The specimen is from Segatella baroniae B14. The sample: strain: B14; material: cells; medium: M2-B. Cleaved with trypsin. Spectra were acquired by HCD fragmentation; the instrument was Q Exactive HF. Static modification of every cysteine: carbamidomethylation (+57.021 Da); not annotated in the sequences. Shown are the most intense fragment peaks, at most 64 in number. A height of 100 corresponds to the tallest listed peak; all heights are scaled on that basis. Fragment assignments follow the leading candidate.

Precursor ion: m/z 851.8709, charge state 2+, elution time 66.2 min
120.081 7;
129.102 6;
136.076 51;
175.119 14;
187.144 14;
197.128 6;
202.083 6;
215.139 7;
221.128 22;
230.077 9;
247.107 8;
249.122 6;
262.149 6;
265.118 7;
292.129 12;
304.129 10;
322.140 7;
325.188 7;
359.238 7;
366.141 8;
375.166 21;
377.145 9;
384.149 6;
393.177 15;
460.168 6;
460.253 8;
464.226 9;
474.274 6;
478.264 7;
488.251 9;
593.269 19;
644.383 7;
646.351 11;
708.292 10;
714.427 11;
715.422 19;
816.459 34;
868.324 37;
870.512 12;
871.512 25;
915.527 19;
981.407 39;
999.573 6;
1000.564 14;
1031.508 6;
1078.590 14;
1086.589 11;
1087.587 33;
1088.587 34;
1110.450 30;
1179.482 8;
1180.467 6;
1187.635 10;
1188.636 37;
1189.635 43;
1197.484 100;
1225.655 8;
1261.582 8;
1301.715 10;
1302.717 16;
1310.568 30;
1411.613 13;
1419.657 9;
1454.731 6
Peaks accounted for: y1 = 175.119 | y2 = 262.149 | y3 = 464.226 | y4 = 593.269 | y5 = 708.292 | y6 = 868.324 | y7 = 981.407 | y8 = 1110.450 | y9 = 1197.484 | y10 = 1310.568 | y11 = 1411.613 | b3 = 292.129 | b4 = 393.177 | y9-H2O = 1179.482 | y9-NH3 = 1180.467 | b4-H2O = 375.166 | b5-H2O = 488.251 | internal-TL-CO = 187.144 | internal-TL-H2O = 197.128 | internal-TL = 215.139 | internal-YT-H2O = 247.107 | internal-YT = 265.118 | internal-GYT-H2O = 304.129 | internal-GYT = 322.140 | immonium Y = 136.076
Possible sequences: {"AGYTLSELCDEW(+15.99)SR": "90%"}
Modified residues: oxidation on W12
Calculated mass: 1701.7305 Da
Precursor error: -1.9 ppm
Backbone bonds with an ion: 11 of 13
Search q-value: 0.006